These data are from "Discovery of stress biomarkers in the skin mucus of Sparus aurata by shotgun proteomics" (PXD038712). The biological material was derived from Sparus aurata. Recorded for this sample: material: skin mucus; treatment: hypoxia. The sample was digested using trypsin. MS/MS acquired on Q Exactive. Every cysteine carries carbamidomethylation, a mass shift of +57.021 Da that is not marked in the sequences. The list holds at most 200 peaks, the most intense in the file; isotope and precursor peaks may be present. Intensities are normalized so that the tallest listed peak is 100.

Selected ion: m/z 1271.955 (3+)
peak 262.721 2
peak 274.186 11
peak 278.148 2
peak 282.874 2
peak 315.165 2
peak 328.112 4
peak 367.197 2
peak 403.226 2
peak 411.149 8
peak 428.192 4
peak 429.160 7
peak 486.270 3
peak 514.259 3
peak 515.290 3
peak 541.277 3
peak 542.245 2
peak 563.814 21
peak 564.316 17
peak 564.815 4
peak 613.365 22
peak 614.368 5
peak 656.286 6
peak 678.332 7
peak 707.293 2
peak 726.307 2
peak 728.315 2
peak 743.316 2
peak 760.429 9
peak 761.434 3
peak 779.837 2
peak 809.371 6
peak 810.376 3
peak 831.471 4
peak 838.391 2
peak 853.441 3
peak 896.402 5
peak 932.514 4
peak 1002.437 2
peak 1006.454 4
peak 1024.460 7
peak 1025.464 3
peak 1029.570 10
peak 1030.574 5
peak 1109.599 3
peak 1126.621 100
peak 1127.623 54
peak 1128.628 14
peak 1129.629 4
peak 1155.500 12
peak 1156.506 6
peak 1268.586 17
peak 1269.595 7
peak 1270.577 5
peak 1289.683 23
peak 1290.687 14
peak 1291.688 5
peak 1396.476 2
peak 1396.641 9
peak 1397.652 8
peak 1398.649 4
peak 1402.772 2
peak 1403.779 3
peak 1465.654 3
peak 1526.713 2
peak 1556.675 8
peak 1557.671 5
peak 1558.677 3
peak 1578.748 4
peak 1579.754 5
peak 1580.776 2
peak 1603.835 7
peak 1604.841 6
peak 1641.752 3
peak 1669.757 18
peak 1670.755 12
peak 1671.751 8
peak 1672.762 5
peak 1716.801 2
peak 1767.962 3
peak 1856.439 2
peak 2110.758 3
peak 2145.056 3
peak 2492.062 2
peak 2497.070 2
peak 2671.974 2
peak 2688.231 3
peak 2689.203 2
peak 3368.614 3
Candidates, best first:
#1 (ac)-AQWIHMSQMIQCLPDDTINSLYPPTAFPIEVR (0.99)
PTMs: acetylation on the N-terminus
Calculated monoisotopic mass: 3812.8365 Da
Bonds covered: 22 of 31
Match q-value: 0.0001
Source protein: Signal transducer and activator of transcription (stat6, A0A671XTV0)
Protein positions: 2-33
Precursor neutral mass: 3812.843 Da
Residues the ladder does not order: A1-W3, P14-I18, N19-S20, P28-I29, V31-R32
Peaks accounted for: y2 at 274.186; int. INS at 315.165; int. PDD at 328.112; int. PPTA at 367.197; y3 at 403.226; b3 at 428.192; int. PDDT at 429.160; y9++ at 515.290; b4 at 541.277; int. PDDTI at 542.245; y10++ at 563.814; y10++ M+1 at 564.316; y10++ M+2 at 564.815; y5 at 613.365; y5 M+1 at 614.368; int. PDDTIN at 656.286; b5 at 678.332; y6 at 760.429; y6 M+1 at 761.434; b6 at 809.371; b6 M+1 at 810.376; y7 at 831.471; b7 at 896.402; y8 at 932.514; b8-H2O at 1006.454; b8 at 1024.460; b8 M+1 at 1025.464; y9 at 1029.570; y9 M+1 at 1030.574; y10-NH3 at 1109.599; y10 at 1126.621; y10 M+1 at 1127.623; y10 M+2 at 1128.628; y10 M+3 at 1129.629; b9 at 1155.500; b9 M+1 at 1156.506; b10 at 1268.586; b10 M+1 at 1269.595; y11 at 1289.683; y11 M+1 at 1290.687; y11 M+2 at 1291.688; b11 at 1396.641; b11 M+1 at 1397.652; b11 M+2 at 1398.649; y12 at 1402.772; y12 M+1 at 1403.779; b12 at 1556.675; b12 M+1 at 1557.671; b12 M+2 at 1558.677; y14 at 1603.835; y14 M+1 at 1604.841; b13 at 1669.757; b13 M+1 at 1670.755; b13 M+2 at 1671.751; b13 M+3 at 1672.762; y19 at 2145.056; b22 at 2688.231; y29-H2O at 3368.614